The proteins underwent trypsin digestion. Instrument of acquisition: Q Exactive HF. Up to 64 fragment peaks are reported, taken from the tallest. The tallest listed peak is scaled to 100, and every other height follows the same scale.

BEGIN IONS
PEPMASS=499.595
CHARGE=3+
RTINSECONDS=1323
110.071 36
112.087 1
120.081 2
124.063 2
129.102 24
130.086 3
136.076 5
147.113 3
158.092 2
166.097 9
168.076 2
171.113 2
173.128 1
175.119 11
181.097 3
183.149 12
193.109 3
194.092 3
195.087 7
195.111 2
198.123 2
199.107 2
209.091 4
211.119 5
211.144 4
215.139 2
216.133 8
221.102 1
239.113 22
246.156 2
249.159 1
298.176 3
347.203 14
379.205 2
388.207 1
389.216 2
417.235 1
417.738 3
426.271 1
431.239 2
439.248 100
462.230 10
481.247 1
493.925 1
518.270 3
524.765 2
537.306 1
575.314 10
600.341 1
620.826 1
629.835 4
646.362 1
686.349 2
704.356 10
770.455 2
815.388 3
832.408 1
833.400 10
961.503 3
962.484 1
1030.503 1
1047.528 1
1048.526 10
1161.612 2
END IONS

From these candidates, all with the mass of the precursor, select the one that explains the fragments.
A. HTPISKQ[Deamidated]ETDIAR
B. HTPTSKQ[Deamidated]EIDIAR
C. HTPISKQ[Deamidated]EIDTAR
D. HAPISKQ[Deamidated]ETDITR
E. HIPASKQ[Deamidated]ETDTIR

Best fit: C
Matches (b and y ions) = 12 for A, 5 for B, 15 for C, 1 for D and 1 for E.

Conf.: 0.99
Marked peaks: 110.071 (imm(H)) | 112.087 (imm(R-NH3)) | 158.092 (y1-NH3) | 171.113 (int TP-CO) | 175.119 (y1) | 181.097 (int TP-H2O) | 183.149 (int PI-CO) | 198.123 (int SK-H2O) | 199.107 (int TP) | 211.119 (a2) | 211.144 (int PI) | 216.133 (int SK) | 221.102 (b2-H2O) | 239.113 (b2) | 246.156 (y2) | 298.176 (int PIS) | 347.203 (y3) | 388.207 (b7-H2O++) | 426.271 (int PISK) | 431.239 (b4-H2O) | 462.230 (y4) | 481.247 (y8++) | 518.270 (b9++) | 524.765 (y9++) | 575.314 (y5) | 620.826 (y11-H2O++) | 629.835 (y11++) | 646.362 (b6-H2O) | 686.349 (y6-H2O) | 704.356 (y6) | 815.388 (y7-H2O) | 833.400 (y7) | 961.503 (y8) | 1048.526 (y9) | 1161.612 (y10)